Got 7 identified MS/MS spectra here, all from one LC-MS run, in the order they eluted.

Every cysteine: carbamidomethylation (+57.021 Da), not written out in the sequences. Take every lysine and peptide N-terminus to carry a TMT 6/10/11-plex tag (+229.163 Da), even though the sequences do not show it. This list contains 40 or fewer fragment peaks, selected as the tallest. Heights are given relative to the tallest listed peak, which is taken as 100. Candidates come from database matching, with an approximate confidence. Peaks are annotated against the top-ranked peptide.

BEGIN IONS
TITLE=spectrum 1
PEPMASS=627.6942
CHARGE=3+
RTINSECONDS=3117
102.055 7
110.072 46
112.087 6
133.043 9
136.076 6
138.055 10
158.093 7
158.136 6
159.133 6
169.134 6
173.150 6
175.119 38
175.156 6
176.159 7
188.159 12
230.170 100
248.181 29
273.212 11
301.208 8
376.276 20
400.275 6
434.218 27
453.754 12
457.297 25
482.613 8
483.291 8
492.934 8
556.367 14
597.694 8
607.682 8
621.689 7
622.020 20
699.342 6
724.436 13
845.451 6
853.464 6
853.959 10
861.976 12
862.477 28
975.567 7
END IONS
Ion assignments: 175.119 = y1 | 434.218 = y3 | 453.754 = y5²⁺ | 975.567 = b4 | 724.436 = b6²⁺ | 158.093 = y1-NH3 | 621.689 = parent-H2O³⁺ | 622.020 = parent-NH3³⁺ | 112.087 = imm(R-NH3) | 133.043 = imm(C(cam)) | 230.170 = whole tag
ID: KICDKDVCR
Probability: 90%
Other contenders: none found
Precursor error: +1.4 ppm | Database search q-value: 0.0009 | Source protein: Complement C3 (LOC528040, E1B805)

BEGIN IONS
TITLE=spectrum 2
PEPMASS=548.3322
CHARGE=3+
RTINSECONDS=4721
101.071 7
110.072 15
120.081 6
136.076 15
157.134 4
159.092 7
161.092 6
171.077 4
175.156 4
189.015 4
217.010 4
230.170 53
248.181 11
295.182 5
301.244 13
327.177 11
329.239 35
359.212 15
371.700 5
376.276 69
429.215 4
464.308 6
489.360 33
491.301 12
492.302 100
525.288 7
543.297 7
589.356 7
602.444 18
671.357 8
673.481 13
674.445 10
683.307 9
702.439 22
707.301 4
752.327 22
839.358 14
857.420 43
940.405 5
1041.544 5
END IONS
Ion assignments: 376.276 = y1 | 489.360 = y2 | 602.444 = y3 | 673.481 = y4 | 359.212 = b1 | 543.297 = b3 | 671.357 = b4 | 857.420 = b6 | 1041.544 = b8 | 525.288 = b3-H2O | 101.071 = imm(Q) | 230.170 = whole tag
ID: EPSQADIALLK
Probability: 99%
Other contenders: none found
Precursor error: +2.5 ppm | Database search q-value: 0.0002 | Source protein: Plasminogen (PLG, P06868)

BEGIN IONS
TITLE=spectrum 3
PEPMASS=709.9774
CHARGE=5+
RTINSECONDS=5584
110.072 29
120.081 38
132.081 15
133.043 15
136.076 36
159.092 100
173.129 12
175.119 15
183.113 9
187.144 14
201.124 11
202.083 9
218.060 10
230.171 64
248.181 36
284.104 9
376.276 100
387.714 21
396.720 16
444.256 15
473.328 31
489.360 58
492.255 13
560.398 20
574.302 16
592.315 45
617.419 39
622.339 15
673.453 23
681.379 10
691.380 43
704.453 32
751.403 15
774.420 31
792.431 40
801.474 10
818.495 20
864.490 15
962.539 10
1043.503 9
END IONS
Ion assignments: 376.276 = y1 | 489.360 = y2 | 560.398 = y3 | 617.419 = y4 | 704.453 = y5 | 818.495 = y6 | 592.315 = b4 | 691.380 = b5 | 792.431 = b6 | 962.539 = b8 | 801.474 = y6-NH3 | 574.302 = b4-H2O | 774.420 = b6-H2O | 173.129 = int TV-CO | 183.113 = int TV-H2O | 201.124 = int TV | 202.083 = int NS | 218.060 = int GC | 133.043 = imm(C(cam)) | 136.076 = imm(Y) | 159.092 = imm(W) | 230.171 = whole tag
ID: SSSTVTLGCLVSSYM[Oxidation]PEPVTVTWNSGALK
Probability: 90%
Other contenders: none found
Precursor error: +8.7 ppm | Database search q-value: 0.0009

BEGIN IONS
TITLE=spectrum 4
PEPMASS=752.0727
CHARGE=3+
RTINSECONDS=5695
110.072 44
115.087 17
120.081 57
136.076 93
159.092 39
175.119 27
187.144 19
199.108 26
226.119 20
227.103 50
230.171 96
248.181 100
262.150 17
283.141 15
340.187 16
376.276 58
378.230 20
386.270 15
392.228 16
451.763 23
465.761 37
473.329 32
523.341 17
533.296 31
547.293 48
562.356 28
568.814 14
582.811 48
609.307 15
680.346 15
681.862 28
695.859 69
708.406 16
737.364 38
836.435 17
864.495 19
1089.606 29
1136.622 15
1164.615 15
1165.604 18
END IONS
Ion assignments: 175.119 = y1 | 262.150 = y2 | 708.406 = y6 | 864.495 = y8 | 1089.606 = y10 | 609.307 = b3 | 680.346 = b4 | 737.364 = b5 | 836.435 = b6 | 1165.604 = b9 | 283.141 = int PQG | 136.076 = imm(Y) | 230.171 = whole tag
ID: ESYAGVTLDPQGVYGIISR
Probability: 99%
Other contenders: none found
Precursor error: +5.3 ppm | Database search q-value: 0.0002 | Source protein: Complement component 5 (C5, A0A0F6QMJ3)

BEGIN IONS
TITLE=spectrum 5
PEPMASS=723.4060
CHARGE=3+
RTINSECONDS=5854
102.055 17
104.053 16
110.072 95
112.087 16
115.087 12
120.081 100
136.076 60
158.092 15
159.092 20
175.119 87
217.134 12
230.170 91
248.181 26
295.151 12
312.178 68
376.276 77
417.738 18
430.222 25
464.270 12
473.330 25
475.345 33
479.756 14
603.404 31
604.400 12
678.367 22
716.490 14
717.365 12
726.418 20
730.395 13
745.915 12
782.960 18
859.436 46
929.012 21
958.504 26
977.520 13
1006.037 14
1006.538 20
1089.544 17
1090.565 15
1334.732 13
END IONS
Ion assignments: 175.119 = y1 | 312.178 = y2 | 717.365 = y5 | 977.520 = y7 | 1334.732 = y10 | 745.915 = y11²⁺ | 464.270 = b2 | 678.367 = b4 | 417.738 = b5²⁺ | 726.418 = b10²⁺ | 782.960 = b11²⁺ | 929.012 = b13²⁺ | 158.092 = y1-NH3 | 295.151 = y2-NH3 | 102.055 = imm(E) | 110.072 = imm(H) | 112.087 = imm(R-NH3) | 120.081 = imm(F) | 136.076 = imm(Y) | 230.170 = whole tag
ID: FSVDRPFLFLIYEHR
Probability: 90%
Other contenders: none found
Precursor error: +8.3 ppm | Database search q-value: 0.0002 | Source protein: Serpin family D member 1 (SERPIND1, F6R4P6)
Another precursor seems to contribute: SPTSQEVMFLTIQVK (3+), giving 376.276 = y1 | 475.345 = y2 | 603.404 = y3 | 716.490 = y4 | 730.395 = b5 | 859.436 = b6 | 958.504 = b7 | 1089.544 = b8

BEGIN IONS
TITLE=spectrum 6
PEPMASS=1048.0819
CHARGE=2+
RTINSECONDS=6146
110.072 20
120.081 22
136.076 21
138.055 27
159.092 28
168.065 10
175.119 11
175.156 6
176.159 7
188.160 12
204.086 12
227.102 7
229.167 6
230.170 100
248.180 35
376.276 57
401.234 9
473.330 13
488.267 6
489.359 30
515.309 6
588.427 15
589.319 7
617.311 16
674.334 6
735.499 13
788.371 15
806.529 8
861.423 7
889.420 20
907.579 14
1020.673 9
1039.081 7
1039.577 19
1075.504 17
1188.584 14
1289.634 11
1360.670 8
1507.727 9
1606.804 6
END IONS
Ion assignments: 376.276 = y1 | 489.359 = y2 | 588.427 = y3 | 735.499 = y4 | 806.529 = y5 | 907.579 = y6 | 1020.673 = y7 | 401.234 = b2 | 488.267 = b3 | 617.311 = b4 | 674.334 = b5 | 788.371 = b6 | 889.420 = b7 | 1075.504 = b8 | 1188.584 = b9 | 1289.634 = b10 | 1360.670 = b11 | 1507.727 = b12 | 1606.804 = b13 | 861.423 = a7 | 1039.081 = parent-H2O²⁺ | 1039.577 = parent-NH3²⁺ | 120.081 = imm(F) | 159.092 = imm(W) | 230.170 = whole tag
ID: GNSEGNTWLTAFVLK
Probability: 99%
Other contenders: none found
Precursor error: -1.1 ppm | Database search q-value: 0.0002 | Source protein: Alpha-2-macroglobulin (A2M, Q7SIH1)

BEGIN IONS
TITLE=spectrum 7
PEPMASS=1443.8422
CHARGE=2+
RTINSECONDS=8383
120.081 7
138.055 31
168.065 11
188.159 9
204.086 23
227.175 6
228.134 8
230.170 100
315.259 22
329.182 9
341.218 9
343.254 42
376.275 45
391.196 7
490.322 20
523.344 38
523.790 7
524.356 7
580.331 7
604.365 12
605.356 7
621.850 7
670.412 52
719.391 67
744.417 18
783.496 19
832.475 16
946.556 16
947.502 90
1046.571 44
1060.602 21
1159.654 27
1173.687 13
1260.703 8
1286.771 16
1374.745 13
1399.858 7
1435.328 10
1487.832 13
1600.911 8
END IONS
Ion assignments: 376.275 = y1 | 523.344 = y2 | 670.412 = y3 | 783.496 = y4 | 946.556 = y5 | 1060.602 = y6 | 1173.687 = y7 | 1286.771 = y8 | 1399.858 = y9 | 343.254 = b1 | 490.322 = b2 | 604.365 = b3 | 719.391 = b4 | 832.475 = b5 | 947.502 = b6 | 1046.571 = b7 | 1159.654 = b8 | 1260.703 = b9 | 1374.745 = b10 | 1487.832 = b11 | 1600.911 = b12 | 315.259 = a1 | 1435.328 = parent-NH3²⁺ | 227.175 = int LI | 228.134 = int NL | 329.182 = int LTN | 341.218 = int NLI | 391.196 = int LNY | 120.081 = imm(F) | 230.170 = whole tag
ID: LFNDLDVLTNLILLNYIFFK
Probability: 99%
Other contenders: none found
Precursor error: -0.5 ppm | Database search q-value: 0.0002 | Source protein: Serpin A3-7 (SERPINA3-7, A2I7N3)

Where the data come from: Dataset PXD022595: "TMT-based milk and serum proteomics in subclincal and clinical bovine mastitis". The sample was obtained from Bos taurus. BCA protein assay; 35 µg protein reduced (DTT), alkylated (IAA), acetone-precipitated, trypsin-digested; TMT sixplex labelling with pooled internal standard; DDA LC-MS/MS on Q Exactive. Conditions of this sample: material: serum. Protease used: trypsin. Acquired on Q Exactive.